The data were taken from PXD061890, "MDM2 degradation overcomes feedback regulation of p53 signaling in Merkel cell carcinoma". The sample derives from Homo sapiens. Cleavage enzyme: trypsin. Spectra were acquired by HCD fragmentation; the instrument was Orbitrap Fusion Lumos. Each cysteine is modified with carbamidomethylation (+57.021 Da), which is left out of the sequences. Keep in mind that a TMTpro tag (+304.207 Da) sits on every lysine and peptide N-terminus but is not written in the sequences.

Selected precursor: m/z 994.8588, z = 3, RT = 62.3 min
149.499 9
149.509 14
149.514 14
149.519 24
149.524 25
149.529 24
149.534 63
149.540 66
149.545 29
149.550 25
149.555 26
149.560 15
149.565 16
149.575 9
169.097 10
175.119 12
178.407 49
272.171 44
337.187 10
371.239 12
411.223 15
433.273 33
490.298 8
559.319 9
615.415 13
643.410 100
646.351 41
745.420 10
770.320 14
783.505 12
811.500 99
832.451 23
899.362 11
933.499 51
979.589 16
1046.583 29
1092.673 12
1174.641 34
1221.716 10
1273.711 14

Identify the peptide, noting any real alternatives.
GAPLPAPALEEDDEVQITSVSTSVPR (firm, 99%)

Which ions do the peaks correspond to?
169.097 -> internal AP, 175.119 -> y(1), 272.171 -> y(2), 337.187 -> internal PAPA, 371.239 -> y(3), 411.223 -> internal PALE, 433.273 -> b(2), 559.319 -> y(5), 615.415 -> a(4), 643.410 -> b(4), 646.351 -> y(6), 745.420 -> y(7), 783.505 -> a(6), 811.500 -> b(6), 832.451 -> y(8), 933.499 -> y(9), 979.589 -> b(8), 1046.583 -> y(10), 1092.673 -> b(9), 1174.641 -> y(11), 1221.716 -> b(10), 1273.711 -> y(12)

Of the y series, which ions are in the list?
y1, y2, y3, y5, y6, y7, y8, y9, y10, y11 and y12.

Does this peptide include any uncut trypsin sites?
No, none.

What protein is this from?
REST corepressor 2 (RCOR2, Q8IZ40), residues 406 to 431.